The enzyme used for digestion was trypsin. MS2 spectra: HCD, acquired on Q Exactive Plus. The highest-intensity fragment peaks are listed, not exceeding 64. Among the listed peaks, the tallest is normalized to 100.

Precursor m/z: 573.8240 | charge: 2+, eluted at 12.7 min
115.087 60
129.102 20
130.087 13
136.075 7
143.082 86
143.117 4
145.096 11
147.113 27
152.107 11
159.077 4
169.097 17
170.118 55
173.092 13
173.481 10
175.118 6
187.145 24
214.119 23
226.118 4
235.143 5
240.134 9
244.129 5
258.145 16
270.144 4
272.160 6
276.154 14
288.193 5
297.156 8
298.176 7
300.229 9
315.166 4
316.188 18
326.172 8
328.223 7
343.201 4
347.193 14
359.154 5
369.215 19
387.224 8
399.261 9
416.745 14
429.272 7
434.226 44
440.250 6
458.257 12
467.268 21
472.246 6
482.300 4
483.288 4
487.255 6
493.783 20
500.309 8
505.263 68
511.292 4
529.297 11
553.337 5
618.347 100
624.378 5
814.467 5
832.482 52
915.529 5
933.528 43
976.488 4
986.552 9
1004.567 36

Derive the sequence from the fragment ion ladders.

Taking the precursor at m/z 573.8240 with its charge of 2+, we get a neutral mass of 1145.633 Da.

Series: y; read from: C-terminus; start: water plus a proton (19.018):
y1 147.113: +128.095 = K
y2 276.154: +129.041 = E
y3 347.193: +71.039 = A
y4 434.226: +87.033 = S
y5 505.263: +71.037 = A
y6 618.347: +113.084 = L/I
y ion 832.482: +214.135 = a gap consistent with L/I + T
y ion 933.528: +101.046 = T
y ion 1004.567: +71.039 = A
Delta (MH+ - last y): 142.07 = a mass that would fit A + A

Beginning at a proton (1.007), read the b ions from the N-terminus:
b2 143.082: +142.075 = a mass that would fit A + A
b3 214.119: +71.037 = A
b4 315.166: +101.047 = T
b ion 529.297: +214.131 = a gap consistent with L/I + T

From these steps alone: [142.075 Da]AT[214.131 Da]LASAEK. Each L may be isoleucine.

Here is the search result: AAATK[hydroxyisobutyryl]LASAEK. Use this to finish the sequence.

The gap of 142.075 is AA, calculated 142.074.
The gap of 214.131 is K[hydroxyisobutyryl], calculated 214.132.
Calculated mass 1145.629 Da; observed 1145.633 Da.

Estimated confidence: 0.90
Fragment matches:
115.087: a2
129.102: y1-H2O
130.087: y1-NH3
143.082: b2
145.096: int AT-CO
147.113: y1
159.077: int AS
173.092: int AT
214.119: b3
244.129: y5-H2O++
258.145: y2-H2O
272.160: int LAS
276.154: y2
288.193: int TK[hydroxyisobutyryl]-CO
297.156: b4-H2O
298.176: int TK[hydroxyisobutyryl]-H2O
300.229: int K[hydroxyisobutyryl]L-CO
315.166: b4
316.188: int TK[hydroxyisobutyryl]
328.223: int K[hydroxyisobutyryl]L
343.201: int LASA
347.193: y3
359.154: int ASAE
369.215: int ATK[hydroxyisobutyryl]-H2O
387.224: int ATK[hydroxyisobutyryl]
399.261: int K[hydroxyisobutyryl]LA
416.745: y7++
429.272: int TK[hydroxyisobutyryl]L
434.226: y4
458.257: y8-H2O++
467.268: y8++
487.255: y5-H2O
493.783: y9-H2O++
500.309: int ATK[hydroxyisobutyryl]L
505.263: y5
511.292: b5-H2O
529.297: b5
618.347: y6
624.378: b6-H2O
814.467: y7-H2O
832.482: y7
933.528: y8
986.552: y9-H2O
1004.567: y9